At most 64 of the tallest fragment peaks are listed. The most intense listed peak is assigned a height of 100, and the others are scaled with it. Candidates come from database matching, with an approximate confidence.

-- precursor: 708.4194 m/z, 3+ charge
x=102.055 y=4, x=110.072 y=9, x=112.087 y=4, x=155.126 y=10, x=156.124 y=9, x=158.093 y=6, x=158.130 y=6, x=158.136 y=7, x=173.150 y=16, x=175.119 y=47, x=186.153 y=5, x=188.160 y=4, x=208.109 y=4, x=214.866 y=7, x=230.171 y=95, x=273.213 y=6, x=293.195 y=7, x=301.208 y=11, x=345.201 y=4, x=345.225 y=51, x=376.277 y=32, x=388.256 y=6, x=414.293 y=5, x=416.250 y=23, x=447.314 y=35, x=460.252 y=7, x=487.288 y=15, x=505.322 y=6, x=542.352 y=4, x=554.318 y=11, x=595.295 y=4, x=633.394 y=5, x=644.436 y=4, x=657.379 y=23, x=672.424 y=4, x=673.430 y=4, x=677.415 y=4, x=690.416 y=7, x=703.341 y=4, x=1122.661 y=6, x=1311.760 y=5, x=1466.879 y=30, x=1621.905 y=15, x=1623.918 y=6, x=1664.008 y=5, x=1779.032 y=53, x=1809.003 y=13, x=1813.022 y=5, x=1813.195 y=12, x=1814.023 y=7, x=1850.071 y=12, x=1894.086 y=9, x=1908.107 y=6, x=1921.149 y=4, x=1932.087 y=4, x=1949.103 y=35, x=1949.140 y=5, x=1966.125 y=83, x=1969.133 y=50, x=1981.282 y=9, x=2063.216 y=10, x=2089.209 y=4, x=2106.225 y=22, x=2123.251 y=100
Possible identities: {"(tmt)-ALQDK(tmt)K(tmt)YEDAVR": "secure"}
Mods: a TMT 6/10/11-plex tag on the N-terminus, a TMT 6/10/11-plex tag on K5 and a TMT 6/10/11-plex tag on K6; Molecular formula: C86[13C]12H162N21[15N]3O27; Calculated monoisotopic mass: 2122.2355 Da; Precursor error: +0.4 ppm; Intensity explained: 46%; Cleavages seen: 8 of 11; Protein: Superkiller complex protein 3 (SKIC3, Q6PGP7); Residues: 282-293; Neutral mass: 2122.236 Da; Order not fixed by the main ion series: K5-E8
Peak assignments: 102.055 [imm. E], 112.087 [imm. R-NH3], 158.093 [y1-NH3], 175.119 [y1], 230.171 [cleaved tag], 273.213 [a1], 301.208 [b1], 345.225 [y3], 414.293 [b2], 460.252 [y4], 542.352 [b3], 657.379 [b4], 1466.879 [y8], 1664.008 [b8], 1779.032 [b9], 1850.071 [b10], 1921.149 [a11], 1949.140 [b11], 2123.251 [p]

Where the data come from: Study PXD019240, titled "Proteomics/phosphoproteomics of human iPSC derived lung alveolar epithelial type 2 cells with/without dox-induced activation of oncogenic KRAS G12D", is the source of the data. Source species: Homo sapiens. Sample details: strain: iPSC line with NKX2-1 GFP and SFTPC tdTomato reporters; material: iPSC-derived alveolar epithelial type 2 cells; genotype: doxycycline-inducible KRAS G12D in AAVS1; extract: whole proteome; tmt mix: doxycycline vs vehicle. Proteins were cut into peptides with trypsin. The peptides were measured on Q Exactive HF-X. Fragments with a clear isotope pattern were recalculated as singly charged ions.